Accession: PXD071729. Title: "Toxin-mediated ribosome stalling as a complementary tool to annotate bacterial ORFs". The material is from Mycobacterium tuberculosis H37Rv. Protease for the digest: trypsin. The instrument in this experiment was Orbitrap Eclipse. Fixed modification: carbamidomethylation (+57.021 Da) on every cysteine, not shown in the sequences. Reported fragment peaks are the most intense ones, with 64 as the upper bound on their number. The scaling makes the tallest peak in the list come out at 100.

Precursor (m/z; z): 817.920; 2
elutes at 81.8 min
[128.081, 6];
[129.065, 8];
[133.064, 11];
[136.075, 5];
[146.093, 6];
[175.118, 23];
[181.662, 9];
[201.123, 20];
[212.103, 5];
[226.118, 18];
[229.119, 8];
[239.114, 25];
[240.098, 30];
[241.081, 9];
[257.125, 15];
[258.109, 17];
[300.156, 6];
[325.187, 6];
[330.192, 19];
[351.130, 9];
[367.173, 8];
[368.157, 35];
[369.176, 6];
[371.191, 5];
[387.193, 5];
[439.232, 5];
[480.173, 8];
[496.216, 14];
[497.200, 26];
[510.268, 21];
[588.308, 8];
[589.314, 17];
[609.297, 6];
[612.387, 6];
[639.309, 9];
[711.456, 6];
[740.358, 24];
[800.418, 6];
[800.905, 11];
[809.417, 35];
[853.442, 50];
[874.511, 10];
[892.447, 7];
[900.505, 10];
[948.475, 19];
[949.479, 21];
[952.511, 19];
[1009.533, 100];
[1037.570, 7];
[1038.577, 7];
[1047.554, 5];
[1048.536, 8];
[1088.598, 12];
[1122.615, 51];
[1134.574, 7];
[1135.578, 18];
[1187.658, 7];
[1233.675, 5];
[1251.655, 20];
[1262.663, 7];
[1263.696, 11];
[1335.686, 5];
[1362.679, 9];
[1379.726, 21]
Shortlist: {"DLASLSVGSTGELTQ(deam)R": 0.70}
Neutral mass: 1633.825 Da
What each peak is: 175.118 -> y(1), 892.447 -> y(8), 949.479 -> y(9), 1048.536 -> y(10), 1135.578 -> y(11), 1335.686 -> y(13), 229.119 -> b(2), 300.156 -> b(3), 387.193 -> b(4), 369.176 -> b(4)-H2O, 201.123 -> a(2), 809.417 -> precursor-NH3^2